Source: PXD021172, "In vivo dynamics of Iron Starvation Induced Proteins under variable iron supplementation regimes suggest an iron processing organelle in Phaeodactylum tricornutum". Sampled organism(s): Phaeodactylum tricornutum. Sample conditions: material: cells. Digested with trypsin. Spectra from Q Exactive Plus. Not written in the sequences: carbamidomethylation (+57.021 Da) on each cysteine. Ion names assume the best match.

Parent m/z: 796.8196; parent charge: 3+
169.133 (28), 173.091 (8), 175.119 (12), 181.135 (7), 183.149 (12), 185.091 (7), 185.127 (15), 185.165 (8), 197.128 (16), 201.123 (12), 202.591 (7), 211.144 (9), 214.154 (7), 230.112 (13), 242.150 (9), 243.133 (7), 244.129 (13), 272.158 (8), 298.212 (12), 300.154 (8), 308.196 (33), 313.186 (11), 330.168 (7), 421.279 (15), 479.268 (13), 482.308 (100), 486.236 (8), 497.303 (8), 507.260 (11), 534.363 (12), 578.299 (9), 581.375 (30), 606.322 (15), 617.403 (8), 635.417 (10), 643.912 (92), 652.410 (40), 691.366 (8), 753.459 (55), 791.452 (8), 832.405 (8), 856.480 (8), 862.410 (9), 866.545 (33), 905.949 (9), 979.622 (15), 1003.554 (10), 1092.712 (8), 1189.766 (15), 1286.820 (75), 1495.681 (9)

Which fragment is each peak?
175.119 y1; 482.308 y4; 581.375 y5; 652.410 y6; 753.459 y7; 866.545 y8; 979.622 y9; 1092.712 y10; 1189.766 y11; 1286.820 y12; 643.912 y12(2+); 185.127 b2; 298.212 b3; 497.303 b5; 856.480 b8; 1003.554 b9; 169.133 internal PV-CO; 173.091 internal TA; 183.149 internal PL-CO; 197.128 internal PV; 211.144 internal PL; 214.154 internal LQ-CO; 242.150 internal LQ; 272.158 internal TAV; 308.196 internal PPL; 313.186 internal LQA; 421.279 internal PPLL; 507.260 internal PVYF; 534.363 internal PPLLL

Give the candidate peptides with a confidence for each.
#1 AILQAPVYFVPPLLLTAVPPIR (near certain)

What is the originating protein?
Sidoreflexin (PTTT1_LOCUS8710, A0A8J9SXF3), residues 235 to 256.

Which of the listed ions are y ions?
y1, y4, y5, y6, y7, y8, y9, y10, y11 and y12.